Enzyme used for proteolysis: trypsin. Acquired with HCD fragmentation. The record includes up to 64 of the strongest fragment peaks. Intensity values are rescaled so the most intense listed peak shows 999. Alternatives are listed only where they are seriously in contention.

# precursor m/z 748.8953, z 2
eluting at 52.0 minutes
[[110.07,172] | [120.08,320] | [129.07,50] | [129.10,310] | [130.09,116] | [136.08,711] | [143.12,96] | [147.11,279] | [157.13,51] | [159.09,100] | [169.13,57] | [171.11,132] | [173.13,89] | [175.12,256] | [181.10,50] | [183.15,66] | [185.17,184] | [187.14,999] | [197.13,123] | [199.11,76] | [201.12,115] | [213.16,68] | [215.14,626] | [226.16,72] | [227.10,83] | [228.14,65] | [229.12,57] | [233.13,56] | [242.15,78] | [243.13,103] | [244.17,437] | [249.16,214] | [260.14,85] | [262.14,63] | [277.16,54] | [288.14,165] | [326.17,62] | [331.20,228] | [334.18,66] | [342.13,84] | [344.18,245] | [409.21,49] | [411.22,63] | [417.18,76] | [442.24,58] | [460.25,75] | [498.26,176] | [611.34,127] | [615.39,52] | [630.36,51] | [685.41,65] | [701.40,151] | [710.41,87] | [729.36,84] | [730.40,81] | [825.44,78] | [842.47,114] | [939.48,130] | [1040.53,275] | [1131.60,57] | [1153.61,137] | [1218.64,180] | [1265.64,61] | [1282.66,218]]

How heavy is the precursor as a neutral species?
It is 1495.776 Da, since (m/z − 1.00728) × 2 gives that value.

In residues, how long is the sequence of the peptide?
13 residues in total.

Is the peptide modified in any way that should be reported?
None.

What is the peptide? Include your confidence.
TLEITNDVLSTYK
Conf.: 99%

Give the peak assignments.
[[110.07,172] [?] | [120.08,320] [?] | [129.07,50] [?] | [129.10,310] [y1-H2O] | [130.09,116] [y1-NH3] | [136.08,711] [imm(Y)] | [143.12,96] [?] | [147.11,279] [y1] | [157.13,51] [?] | [159.09,100] [?] | [169.13,57] [?] | [171.11,132] [?] | [173.13,89] [int. LS-CO] | [175.12,256] [?] | [181.10,50] [?] | [183.15,66] [?] | [185.17,184] [int. VL-CO] | [187.14,999] [a2] | [197.13,123] [b2-H2O] | [199.11,76] [?] | [201.12,115] [int. LS] | [213.16,68] [int. VL] | [215.14,626] [b2] | [226.16,72] [?] | [227.10,83] [?] | [228.14,65] [?] | [229.12,57] [?] | [233.13,56] [?] | [242.15,78] [?] | [243.13,103] [int. LE] | [244.17,437] [?] | [249.16,214] [?] | [260.14,85] [?] | [262.14,63] [?] | [277.16,54] [?] | [288.14,165] [?] | [326.17,62] [b3-H2O] | [331.20,228] [?] | [334.18,66] [?] | [342.13,84] [?] | [344.18,245] [b3] | [409.21,49] [?] | [411.22,63] [y3] | [417.18,76] [?] | [442.24,58] [?] | [460.25,75] [?] | [498.26,176] [y4] | [611.34,127] [y5] | [615.39,52] [?] | [630.36,51] [?] | [685.41,65] [?] | [701.40,151] [?] | [710.41,87] [y6] | [729.36,84] [?] | [730.40,81] [?] | [825.44,78] [y7] | [842.47,114] [?] | [939.48,130] [y8] | [1040.53,275] [y9] | [1131.60,57] [?] | [1153.61,137] [y10] | [1218.64,180] [?] | [1265.64,61] [y11-NH3] | [1282.66,218] [y11]]

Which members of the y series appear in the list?
y1, y3, y4, y5, y6, y7, y8, y9, y10 and y11.

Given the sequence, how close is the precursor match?
From the calculated m/z, 748.8958, an error of -0.6 ppm follows.